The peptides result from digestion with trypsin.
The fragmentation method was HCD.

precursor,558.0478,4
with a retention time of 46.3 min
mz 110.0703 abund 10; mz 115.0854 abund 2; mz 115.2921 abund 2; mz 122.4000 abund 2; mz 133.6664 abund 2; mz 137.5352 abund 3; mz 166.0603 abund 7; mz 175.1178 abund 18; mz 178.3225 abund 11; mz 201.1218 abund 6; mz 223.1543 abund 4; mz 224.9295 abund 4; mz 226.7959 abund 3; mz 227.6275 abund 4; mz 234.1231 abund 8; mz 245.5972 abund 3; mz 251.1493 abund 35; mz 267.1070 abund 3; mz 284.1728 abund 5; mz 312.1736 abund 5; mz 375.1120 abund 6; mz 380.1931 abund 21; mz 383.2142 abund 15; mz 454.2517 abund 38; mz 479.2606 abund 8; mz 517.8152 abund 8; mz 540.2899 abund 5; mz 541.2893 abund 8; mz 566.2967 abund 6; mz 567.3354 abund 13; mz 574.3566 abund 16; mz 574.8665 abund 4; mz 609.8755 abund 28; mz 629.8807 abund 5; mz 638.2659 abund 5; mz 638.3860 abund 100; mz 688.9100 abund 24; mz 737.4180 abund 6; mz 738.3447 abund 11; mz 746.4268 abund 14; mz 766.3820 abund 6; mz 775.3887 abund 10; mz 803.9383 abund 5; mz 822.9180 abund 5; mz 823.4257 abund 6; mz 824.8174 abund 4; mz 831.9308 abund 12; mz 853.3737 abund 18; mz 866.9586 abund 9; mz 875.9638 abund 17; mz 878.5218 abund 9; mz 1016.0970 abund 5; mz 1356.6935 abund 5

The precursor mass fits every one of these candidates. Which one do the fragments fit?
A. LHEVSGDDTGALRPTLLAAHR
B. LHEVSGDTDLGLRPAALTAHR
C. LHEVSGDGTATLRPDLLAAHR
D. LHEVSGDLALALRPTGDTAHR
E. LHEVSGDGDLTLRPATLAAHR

Option A, LHEVSGDDTGALRPTLLAAHR.

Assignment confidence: firm
Peak labels:
175.1178: y1
312.1736: y2
383.2142: y3
454.2517: y4
227.6275: y4^2
567.3354: y5
284.1728: y5^2
878.5218: y8
517.8152: y9^2
574.3566: y10^2
609.8755: y11^2
638.3860: y12^2
688.9100: y13^2
746.4268: y14^2
803.9383: y15^2
875.9638: y17^2
251.1493: b2
380.1931: b3
479.2606: b4
566.2967: b5
738.3447: b7
853.3737: b8
775.3887: b15^2
831.9308: b16^2
629.8807: y12-17^2
737.4180: y14-18^2
866.9586: y17-18^2
766.3820: b15-18^2
822.9180: b16-18^2
823.4257: b16-17^2
223.1543: a2
267.1070: int HE
375.1120: int SGDD
110.0703: imm H